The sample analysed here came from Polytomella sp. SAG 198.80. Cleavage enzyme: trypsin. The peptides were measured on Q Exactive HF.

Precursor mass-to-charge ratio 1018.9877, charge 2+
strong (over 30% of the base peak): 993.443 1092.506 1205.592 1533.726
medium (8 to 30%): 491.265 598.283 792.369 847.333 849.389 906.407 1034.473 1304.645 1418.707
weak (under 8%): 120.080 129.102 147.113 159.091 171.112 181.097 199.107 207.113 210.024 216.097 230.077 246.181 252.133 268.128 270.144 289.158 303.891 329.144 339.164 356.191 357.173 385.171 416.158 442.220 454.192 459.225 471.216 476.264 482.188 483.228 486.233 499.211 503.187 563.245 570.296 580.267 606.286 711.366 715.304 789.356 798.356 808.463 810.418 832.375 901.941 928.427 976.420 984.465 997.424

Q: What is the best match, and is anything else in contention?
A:
#1 FSPTAN[+0.9840]NVIVSGGWDNMVK (confidence 95%)

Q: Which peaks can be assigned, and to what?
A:
| m/z | ion |
|---|---|
| 120.080 | immonium F |
| 129.102 | y1-18 |
| 147.113 | y1 |
| 159.091 | immonium W |
| 171.112 | internal PT-28 |
| 181.097 | internal PT-18 |
| 199.107 | internal PT |
| 207.113 | a2 |
| 230.077 | internal N[+0.9840]N |
| 246.181 | y2 |
| 252.133 | internal PTA-18 |
| 270.144 | internal PTA |
| 329.144 | internal N[+0.9840]NV |
| 357.173 | internal SPTA |
| 385.171 | internal PTAN[+0.9840] |
| 416.158 | internal WDN |
| 486.233 | b5-18 |
| 491.265 | y4 |
| 499.211 | internal PTAN[+0.9840]N |
| 598.283 | internal PTAN[+0.9840]NV |
| 606.286 | y5 |
| 715.304 | b7-18 |
| 792.369 | y6 |
| 832.375 | b8 |
| 849.389 | y7 |
| 901.941 | y17^2+ |
| 906.407 | y8 |
| 928.427 | b9-17 |
| 976.420 | y9-17 |
| 993.443 | y9 |
| 1092.506 | y10 |
| 1205.592 | y11 |
| 1304.645 | y12 |
| 1418.707 | y13 |
| 1533.726 | y14 |

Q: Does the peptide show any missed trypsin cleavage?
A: No site was missed.